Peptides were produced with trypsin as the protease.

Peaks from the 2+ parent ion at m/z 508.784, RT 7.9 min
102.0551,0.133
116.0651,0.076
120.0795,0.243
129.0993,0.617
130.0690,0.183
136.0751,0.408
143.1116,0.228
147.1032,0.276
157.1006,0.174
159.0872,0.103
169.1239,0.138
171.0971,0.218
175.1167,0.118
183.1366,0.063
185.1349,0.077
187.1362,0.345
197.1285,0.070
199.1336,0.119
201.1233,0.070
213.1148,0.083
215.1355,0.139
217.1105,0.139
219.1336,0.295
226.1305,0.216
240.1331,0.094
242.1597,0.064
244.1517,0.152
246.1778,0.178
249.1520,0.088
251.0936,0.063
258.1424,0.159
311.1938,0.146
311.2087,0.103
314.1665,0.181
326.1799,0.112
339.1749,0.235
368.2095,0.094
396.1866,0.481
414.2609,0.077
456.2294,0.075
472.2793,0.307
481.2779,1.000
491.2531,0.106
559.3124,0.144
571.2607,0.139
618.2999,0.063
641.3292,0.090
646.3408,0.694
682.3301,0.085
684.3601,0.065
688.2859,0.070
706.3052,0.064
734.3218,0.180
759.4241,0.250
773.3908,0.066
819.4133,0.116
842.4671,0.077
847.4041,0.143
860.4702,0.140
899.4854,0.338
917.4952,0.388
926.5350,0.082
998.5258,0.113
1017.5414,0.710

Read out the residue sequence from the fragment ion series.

Precursor m/z = 508.784, charge = 2+, neutral mass = 1015.553 Da.

y ladder, starting at 19.018 for water plus a proton, read from the C-terminus:
y2 246.1778: +227.1600 = tentatively K + V, order unknown
y4 472.2793: +226.1015 = tentatively E + P, order unknown
y5 559.3124: +87.0331 = S
y6 646.3408: +87.0284 = S
y7 759.4241: +113.0833 = L/I
y8 860.4702: +101.0461 = T
y9 917.4952: +57.0250 = G
From: last y ion; to: whole peptide (MH+); difference: 99.07 = V

Together the steps give VGTLSS<gap 226.1015><gap 227.1600>, with each open stretch written as its mass. Mass does not tell L from I, so L stands for either.

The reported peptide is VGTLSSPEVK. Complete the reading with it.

226.1015 Da is PE, whose residues add up to 226.095.
227.1600 Da is VK, whose residues add up to 227.163.
Peptide mass: 1015.555 Da (calculated).

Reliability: 0.99
Annotated peaks: y6 (646.3408), y9 (917.4952), y9-H2O (899.4854), y4 (472.2793), y7 (759.4241), y2 (246.1778), b3 (258.1424), y5 (559.3124), y8 (860.4702), Imm-E (102.0551), b3-H2O (240.1331), y8-H2O (842.4671)